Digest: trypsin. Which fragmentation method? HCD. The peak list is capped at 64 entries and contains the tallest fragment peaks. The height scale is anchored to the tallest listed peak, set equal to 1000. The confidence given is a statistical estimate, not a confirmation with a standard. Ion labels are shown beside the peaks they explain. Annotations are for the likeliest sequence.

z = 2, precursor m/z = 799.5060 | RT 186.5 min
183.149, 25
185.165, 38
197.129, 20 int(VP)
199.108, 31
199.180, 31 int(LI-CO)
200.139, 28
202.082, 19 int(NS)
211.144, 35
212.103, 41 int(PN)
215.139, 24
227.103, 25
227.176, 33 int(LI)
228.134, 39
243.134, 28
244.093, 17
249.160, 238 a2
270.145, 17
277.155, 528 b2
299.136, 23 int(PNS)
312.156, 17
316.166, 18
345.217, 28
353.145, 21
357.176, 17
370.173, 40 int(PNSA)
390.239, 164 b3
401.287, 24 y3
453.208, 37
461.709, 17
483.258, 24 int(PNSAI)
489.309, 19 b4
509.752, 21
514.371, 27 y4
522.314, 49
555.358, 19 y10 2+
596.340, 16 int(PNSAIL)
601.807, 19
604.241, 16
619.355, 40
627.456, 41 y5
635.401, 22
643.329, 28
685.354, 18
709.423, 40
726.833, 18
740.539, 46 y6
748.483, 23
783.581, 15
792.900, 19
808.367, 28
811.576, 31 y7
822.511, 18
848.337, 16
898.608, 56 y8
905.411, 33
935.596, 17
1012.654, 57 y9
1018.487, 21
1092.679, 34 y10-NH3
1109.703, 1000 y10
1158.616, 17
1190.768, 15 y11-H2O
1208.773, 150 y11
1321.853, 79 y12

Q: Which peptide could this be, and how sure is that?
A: YLIVPNSAILLLIR
ID confidence: 99%

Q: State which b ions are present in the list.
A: b2, b3 and b4.

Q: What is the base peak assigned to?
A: The ion observed at m/z 1109.703 is y10. It represents the last 10 residues (PNSAILLLIR), charge 1+.

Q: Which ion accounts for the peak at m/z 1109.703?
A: Peak m/z 1109.703 -> y10: the last 10 residues (PNSAILLLIR), charge 1+.

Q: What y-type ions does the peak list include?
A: y3, y4, y5, y6, y7, y8, y9, y10, y11 and y12.